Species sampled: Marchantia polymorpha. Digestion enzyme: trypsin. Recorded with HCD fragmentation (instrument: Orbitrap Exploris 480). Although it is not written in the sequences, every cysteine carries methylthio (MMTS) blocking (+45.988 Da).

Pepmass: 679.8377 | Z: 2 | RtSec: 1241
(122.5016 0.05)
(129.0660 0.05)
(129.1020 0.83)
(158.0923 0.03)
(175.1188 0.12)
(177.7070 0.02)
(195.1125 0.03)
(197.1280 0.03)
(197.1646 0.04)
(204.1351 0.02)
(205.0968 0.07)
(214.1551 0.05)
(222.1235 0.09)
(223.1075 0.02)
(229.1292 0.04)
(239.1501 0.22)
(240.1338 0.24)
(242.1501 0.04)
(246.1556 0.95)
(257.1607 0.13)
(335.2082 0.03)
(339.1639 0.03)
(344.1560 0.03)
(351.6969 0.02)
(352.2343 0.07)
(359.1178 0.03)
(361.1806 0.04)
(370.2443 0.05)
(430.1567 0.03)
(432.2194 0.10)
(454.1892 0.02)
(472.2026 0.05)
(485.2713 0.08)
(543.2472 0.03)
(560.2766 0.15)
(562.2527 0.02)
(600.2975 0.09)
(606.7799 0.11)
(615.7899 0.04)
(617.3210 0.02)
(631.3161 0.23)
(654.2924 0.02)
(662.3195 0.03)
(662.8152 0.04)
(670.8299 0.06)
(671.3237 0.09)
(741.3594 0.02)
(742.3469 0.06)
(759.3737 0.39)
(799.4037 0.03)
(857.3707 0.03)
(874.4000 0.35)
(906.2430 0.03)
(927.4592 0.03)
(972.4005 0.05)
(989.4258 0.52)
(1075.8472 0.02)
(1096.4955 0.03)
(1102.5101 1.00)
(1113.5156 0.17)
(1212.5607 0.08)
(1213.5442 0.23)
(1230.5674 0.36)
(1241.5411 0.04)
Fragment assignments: 158.09: y1-NH3; 175.12: y1; 214.16: int. QL-CO; 229.13: y2-NH3; 239.15: b2-H2O; 240.13: b2-NH3; 242.15: int. QL; 246.16: y2; 257.16: b2; 344.16: y3-NH3; 352.23: b3-H2O; 359.12: int. DDQ; 361.18: y3; 370.24: b3; 430.16: int. DDQA; 432.22: y4; 472.20: int. QLDD; 485.27: b4; 543.25: y5-NH3; 560.28: y5; 600.30: b5; 606.78: y11-H2O++; 615.79: y11++; 631.32: y6; 670.83: precursor-H2O++; 671.32: precursor-NH3++; 741.36: y7-H2O; 742.35: y7-NH3; 759.37: y7; 857.37: y8-NH3; 874.40: y8; 927.46: b8; 972.40: y9-NH3; 989.43: y9; 1096.50: b10-NH3; 1102.51: y10; 1113.52: b10; 1212.56: y11-H2O; 1213.54: y11-NH3; 1230.57: y11
Leading candidate: KQLDDQAQADAR - firm
Mass error: +1.6 ppm
Intensity explained: 80%
Backbone bonds with an ion: 11 of 11
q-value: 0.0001
Source protein: SART-1 family protein DOT2 (AXG93_4776s1070, A0A176VUA6)
Residues: 566-577
Neutral mass: 1357.661 Da